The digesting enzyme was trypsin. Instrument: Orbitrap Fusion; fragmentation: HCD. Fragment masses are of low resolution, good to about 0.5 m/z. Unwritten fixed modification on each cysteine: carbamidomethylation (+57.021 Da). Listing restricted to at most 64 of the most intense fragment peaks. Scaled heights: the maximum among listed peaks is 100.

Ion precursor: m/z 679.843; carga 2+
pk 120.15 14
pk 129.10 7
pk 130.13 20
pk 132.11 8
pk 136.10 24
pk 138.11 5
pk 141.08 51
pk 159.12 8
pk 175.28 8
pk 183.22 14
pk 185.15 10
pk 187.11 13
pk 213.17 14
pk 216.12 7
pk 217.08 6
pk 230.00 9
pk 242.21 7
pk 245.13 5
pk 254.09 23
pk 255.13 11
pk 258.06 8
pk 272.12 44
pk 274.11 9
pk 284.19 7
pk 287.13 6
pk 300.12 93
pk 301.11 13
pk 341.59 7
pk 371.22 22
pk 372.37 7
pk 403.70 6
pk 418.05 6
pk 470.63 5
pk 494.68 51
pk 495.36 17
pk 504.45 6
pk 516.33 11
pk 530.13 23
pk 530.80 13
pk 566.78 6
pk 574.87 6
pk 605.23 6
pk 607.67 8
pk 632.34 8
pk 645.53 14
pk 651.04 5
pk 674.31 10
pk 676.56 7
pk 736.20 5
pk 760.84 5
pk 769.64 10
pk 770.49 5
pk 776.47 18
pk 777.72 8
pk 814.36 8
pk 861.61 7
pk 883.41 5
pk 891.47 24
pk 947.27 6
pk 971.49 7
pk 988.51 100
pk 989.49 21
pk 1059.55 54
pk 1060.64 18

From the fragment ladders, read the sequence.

A precursor at m/z 679.843 with charge 2+ means a neutral mass of 1357.671 Da.

For the y series, read from the C-terminus and start from water plus a proton (19.018):
y1 175.28: +156.26 = R
y2 274.11: +98.83 = V
y4 516.33: +242.22 = a gap, perhaps E + L/I, or K/Q + N
y5 645.53: +129.20 = E
y6 776.47: +130.94 = M
y7 891.47: +115.00 = D
y8 988.51: +97.04 = P
y9 1059.55: +71.04 = A
Whole peptide (MH+) minus the last y ion: 299.13 = a gap, perhaps L/I + W

b ladder from the N-terminus, baseline proton = 1.007:
b2 300.12: +299.11 = a gap, perhaps L/I + W
b3 371.22: +71.10 = A

Result: <299.11>APDME<242.22>VR, incomplete where a mass is shown.

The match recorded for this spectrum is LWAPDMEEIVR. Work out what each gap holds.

299.11 Da is LW, whose residues add up to 299.163.
242.22 Da is EI, whose residues add up to 242.127.
Whole peptide: calculated 1357.670 Da, measured 1357.671.

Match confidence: 99%
Marked peaks: 159.12 (Imm-W) | 175.28 (y1+) | 272.12 (a2+) | 274.11 (y2+) | 300.12 (b2+) | 371.22 (b3+) | 372.37 (b3+ M+1) | 494.68 (y8++) | 516.33 (y4+) | 645.53 (y5+) | 776.47 (y6+) | 891.47 (y7+) | 971.49 (y8-NH3+) | 988.51 (y8+) | 989.49 (y8+ M+1) | 1059.55 (y9+) | 1060.64 (y9+ M+1)